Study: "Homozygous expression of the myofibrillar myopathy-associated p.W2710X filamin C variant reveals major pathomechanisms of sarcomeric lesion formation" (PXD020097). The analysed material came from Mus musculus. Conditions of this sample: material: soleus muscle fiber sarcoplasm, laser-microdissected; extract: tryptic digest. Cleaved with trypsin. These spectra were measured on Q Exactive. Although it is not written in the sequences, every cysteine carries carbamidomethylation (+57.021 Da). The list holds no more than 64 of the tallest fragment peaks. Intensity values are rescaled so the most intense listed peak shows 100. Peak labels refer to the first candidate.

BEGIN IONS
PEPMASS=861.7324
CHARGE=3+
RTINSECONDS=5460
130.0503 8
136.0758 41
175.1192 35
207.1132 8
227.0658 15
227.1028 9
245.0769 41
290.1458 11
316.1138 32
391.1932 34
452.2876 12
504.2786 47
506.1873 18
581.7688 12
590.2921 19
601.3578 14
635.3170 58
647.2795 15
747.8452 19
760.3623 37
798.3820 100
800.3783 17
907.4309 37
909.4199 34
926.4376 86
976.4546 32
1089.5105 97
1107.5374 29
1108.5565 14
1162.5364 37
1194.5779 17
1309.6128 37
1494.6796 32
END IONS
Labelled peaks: {"136.0758": "immonium Y", "175.1192": "y1", "227.0658": "b2-H2O", "245.0769": "b2", "290.1458": "y2", "316.1138": "b3", "391.1932": "y3", "504.2786": "y4", "635.3170": "y5", "647.2795": "b6", "747.8452": "b14²⁺", "760.3623": "b7", "798.3820": "y6", "907.4309": "b8", "909.4199": "y7-NH3", "926.4376": "y7", "976.4546": "b9-H2O", "1089.5105": "y8", "1107.5374": "b10", "1194.5779": "b11", "1309.6128": "b12", "1494.6796": "b14"}
Top candidate: [+27.9949]-SEAPPHIFSISDNAYQYMLTDR
Confidence in the match: uncertain, 45%
Other contenders: S[+27.9949]EAPPHIFSISDNAYQYMLTDR [uncertain, 40%]
The doubt is over which residue is modified.
Neutral mass: 2582.175 Da